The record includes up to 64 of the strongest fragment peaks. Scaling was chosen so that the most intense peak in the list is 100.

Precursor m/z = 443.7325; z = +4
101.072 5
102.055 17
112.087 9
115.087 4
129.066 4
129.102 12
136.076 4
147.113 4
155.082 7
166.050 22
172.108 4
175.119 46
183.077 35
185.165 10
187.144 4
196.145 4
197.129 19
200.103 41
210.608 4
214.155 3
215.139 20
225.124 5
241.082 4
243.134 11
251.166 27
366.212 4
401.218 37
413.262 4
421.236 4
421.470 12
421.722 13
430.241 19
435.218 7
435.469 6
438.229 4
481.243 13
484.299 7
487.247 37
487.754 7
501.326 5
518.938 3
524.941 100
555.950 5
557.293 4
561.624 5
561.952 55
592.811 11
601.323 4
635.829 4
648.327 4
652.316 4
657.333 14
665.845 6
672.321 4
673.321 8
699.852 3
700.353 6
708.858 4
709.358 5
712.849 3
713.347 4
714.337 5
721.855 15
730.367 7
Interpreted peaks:
ion	m/z
y1+ +R	175.119
y4+ +AVR	501.326
y4++	251.166
y6++ +TE	366.212
y7++ +Q	430.241
y8++ +D	487.754
y10++ +AR	601.323
y10+++	401.218
y11++ +E	665.845
y12++ +E	730.367
y12+++	487.247
y13+++ +L	524.941
b2+ +AQ	200.103
y3-NH3+	413.262
y4-NH3+	484.299
y7-H2O++	421.236
y9-NH3++	557.293
y10-NH3++	592.811
y11-NH3++	657.333
y12-NH3++	721.855
b2-NH3+	183.077
a2+	172.108
internal LE-CO	215.139
internal LE-H2O	225.124
internal LE	243.134
immonium Q	101.072
immonium E	102.055
immonium R-NH3	112.087
Peptide candidates:
- AQLEEARDQTEAVRR (99%)
Molecular formula: C71H122N26O27; Monoisotopic mass: 1770.8973 Da; Mass error: +2.0 ppm; Intensity explained: 64%; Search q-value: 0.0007; Observed mass: 1770.901 Da; Order not shown by the fragments: A1-Q2, A6-R7, T10-E11, A12-R14

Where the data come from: The sample is from Macrostomum lignano. Recorded for this sample: strain: DV1. Protein digestion was performed with trypsin. Fragment spectra were generated by HCD and measured on Q Exactive.